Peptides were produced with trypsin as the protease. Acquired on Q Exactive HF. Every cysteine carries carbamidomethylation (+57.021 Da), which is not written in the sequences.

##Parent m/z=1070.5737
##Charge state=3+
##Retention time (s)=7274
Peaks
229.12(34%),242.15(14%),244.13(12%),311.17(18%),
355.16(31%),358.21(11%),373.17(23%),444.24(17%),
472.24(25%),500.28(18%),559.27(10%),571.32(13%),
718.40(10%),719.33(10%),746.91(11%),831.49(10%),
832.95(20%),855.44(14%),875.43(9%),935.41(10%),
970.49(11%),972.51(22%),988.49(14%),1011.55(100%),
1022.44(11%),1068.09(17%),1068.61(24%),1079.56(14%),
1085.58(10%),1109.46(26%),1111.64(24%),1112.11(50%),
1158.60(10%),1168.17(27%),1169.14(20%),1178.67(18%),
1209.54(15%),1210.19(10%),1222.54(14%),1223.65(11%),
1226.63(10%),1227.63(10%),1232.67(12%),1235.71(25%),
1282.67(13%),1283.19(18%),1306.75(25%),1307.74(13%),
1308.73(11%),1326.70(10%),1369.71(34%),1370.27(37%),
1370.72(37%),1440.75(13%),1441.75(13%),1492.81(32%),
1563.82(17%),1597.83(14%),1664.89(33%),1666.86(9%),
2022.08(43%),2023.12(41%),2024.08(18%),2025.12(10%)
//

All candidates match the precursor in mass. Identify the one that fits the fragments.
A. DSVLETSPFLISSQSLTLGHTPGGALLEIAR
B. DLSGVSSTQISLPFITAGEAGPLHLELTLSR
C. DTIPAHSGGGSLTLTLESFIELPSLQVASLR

Option B. Counting the matched b and y ions gives 1 for A, 20 for B and 1 for C.

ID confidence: almost certain, 99%
Peaks accounted for: 229.12 (b2); 242.15 (internal QI); 244.13 (internal SGV); 355.16 (b4-18); 358.21 (y3-17); 373.17 (b4); 444.24 (a5); 472.24 (b5); 559.27 (b6); 718.40 (y6); 746.91 (y14(2+)); 831.49 (y7); 832.95 (y16(2+)); 875.43 (b9); 970.49 (b10-18); 988.49 (b10); 1011.55 (y19(2+)); 1068.09 (y20(2+)); 1168.17 (y22(2+)); 1178.67 (y10); 1223.65 (y23-17(2+)); 1235.71 (y11); 1306.75 (y12); 1492.81 (y14); 1563.82 (y15); 1664.89 (y16); 2022.08 (y19)